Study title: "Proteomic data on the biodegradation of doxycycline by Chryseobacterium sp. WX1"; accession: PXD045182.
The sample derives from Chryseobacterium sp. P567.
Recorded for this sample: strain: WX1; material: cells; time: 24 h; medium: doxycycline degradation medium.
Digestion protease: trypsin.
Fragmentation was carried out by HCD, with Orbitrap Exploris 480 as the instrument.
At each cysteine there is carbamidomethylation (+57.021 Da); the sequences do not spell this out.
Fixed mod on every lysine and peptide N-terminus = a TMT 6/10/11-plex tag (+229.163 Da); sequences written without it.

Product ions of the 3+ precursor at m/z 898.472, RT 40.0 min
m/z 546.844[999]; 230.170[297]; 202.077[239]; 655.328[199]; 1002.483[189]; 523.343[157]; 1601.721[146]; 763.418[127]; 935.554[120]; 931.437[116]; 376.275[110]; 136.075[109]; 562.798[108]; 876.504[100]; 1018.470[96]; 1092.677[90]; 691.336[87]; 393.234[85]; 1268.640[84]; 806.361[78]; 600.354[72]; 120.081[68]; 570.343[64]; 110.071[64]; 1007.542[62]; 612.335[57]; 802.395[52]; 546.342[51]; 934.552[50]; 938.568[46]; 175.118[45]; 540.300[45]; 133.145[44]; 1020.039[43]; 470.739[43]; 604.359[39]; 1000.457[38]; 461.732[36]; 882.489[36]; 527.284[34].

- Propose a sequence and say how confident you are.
  YFDFESPIEEDPKDFK
Certainty: 0.99
Lower-ranked matches: none

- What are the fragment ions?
  376.275 (y1), 523.343 (y2), 1092.677 (y5), 546.844 (y5++), 604.359 (y6++), 1020.039 (y13++), 393.234 (b1), 540.300 (b2), 655.328 (b3), 802.395 (b4), 931.437 (b5), 1018.470 (b6), 1601.721 (b11), 1000.457 (b6-H2O), 570.343 (internal DPK), 120.081 (immonium F), 136.075 (immonium Y), 230.170 (whole tag)

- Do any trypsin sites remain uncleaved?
  1: after K13.